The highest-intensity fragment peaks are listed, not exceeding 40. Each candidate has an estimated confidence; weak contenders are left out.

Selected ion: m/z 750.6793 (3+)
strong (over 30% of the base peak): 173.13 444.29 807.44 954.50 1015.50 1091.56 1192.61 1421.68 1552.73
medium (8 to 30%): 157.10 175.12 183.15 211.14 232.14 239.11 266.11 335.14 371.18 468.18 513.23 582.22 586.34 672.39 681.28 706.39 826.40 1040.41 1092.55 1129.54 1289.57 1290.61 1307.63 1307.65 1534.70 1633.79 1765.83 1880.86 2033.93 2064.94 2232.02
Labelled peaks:
| m/z | ion |
|---|---|
| 175.12 | y_1+ +R |
| 232.14 | y_2+ +G |
| 444.29 | y_4+ +LV |
| 706.39 | y_6+ +FD |
| 807.44 | y_7+ +T |
| 954.50 | y_8+ +F |
| 1091.56 | y_9+ +H |
| 1192.61 | y_10+ +T |
| 1307.63 | y_11+ +N(+0.98) |
| 1421.68 | y_12+ +N |
| 1552.73 | y_13+ +M |
| 826.40 | y_14++ +V |
| 1765.83 | y_15+ +N |
| 1880.86 | y_16+ +D |
| 2064.94 | y_18+ +PS |
| 1290.61 | y_11-NH3+ |
| 1534.70 | y_13-H2O+ |
| 1633.79 | y_14-H2O+ |
| 266.11 | b_3-NH3+ |
| 582.22 | b_6-NH3+ |
| 681.28 | b_7-NH3+ |
| 1040.41 | b_10-H2O+ |
| 157.10 | internal-VG |
| 239.11 | internal-TH |
| 468.18 | internal-NN(+0.98)TH |
| 513.23 | internal-PSDNV |
Candidate: QGPSDNVMNN(+0.98)THFTFDLVGR
Posterior probability: 90%
Modifications: deamidation on N10
Elemental formula: C96H144N28O33S
Monoisotopic mass: 2249.0171 Da
Precursor error: -0.5 ppm
Intensity explained: 69%
Backbone bonds with an ion: 15 of 19
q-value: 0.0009
Organism: Trichoplusia ni

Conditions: The study covers Spodoptera frugiperda and Trichoplusia ni. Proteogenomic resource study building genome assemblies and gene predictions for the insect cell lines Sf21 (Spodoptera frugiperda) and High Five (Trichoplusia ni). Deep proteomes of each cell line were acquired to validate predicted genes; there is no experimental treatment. Experimental condition: strain: High Five; material: cells; extract: tryptic peptides, high pH reversed-phase prefractionated; method: MaxQuant Andromeda peak list, HCD FTMS. The peptides come from proteins digested with trypsin. Note that fragments of known charge are reported as if singly charged.